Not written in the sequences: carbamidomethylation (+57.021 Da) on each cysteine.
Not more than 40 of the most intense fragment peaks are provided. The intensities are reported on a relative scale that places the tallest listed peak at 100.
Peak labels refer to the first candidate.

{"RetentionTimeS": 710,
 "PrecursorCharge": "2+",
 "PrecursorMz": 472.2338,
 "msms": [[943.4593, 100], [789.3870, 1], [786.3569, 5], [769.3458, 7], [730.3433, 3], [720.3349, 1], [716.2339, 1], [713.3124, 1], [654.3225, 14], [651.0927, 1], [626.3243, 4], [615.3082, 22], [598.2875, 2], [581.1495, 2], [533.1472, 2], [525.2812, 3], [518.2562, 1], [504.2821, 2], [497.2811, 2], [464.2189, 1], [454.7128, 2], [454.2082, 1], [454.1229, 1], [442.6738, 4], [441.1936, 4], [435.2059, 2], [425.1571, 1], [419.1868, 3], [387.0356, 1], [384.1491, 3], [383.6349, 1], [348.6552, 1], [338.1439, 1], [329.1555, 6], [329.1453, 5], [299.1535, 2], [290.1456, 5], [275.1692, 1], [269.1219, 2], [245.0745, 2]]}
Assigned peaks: 290.1456 -> y2; 419.1868 -> y3; 518.2562 -> y4; 615.3082 -> y5; 730.3433 -> y6; 329.1555 -> b3; 525.2812 -> b5; 654.3225 -> b6; 769.3458 -> b7; 598.2875 -> y5-17; 299.1535 -> y5-18^2+; 713.3124 -> y6-17; 435.2059 -> y7-17^2+; 497.2811 -> a5; 626.3243 -> a6; 943.4593 -> precursor
Leading candidate: GRDPVEDR (confidence 99%)
Bonds covered: 6 of 7
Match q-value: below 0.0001
Source protein: Para-aminobenzoate synthetase component I (CCNA_03048, A0A0H3CAL9)
Protein positions: 348-355
Order not shown by the fragments: G1-R2

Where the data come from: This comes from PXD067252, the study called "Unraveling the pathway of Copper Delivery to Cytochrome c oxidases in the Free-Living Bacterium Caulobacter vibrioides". Sample source (organism): Caulobacter vibrioides NA1000. Proteins were subjected to digestion with trypsin. The peptides were measured on timsTOF Pro.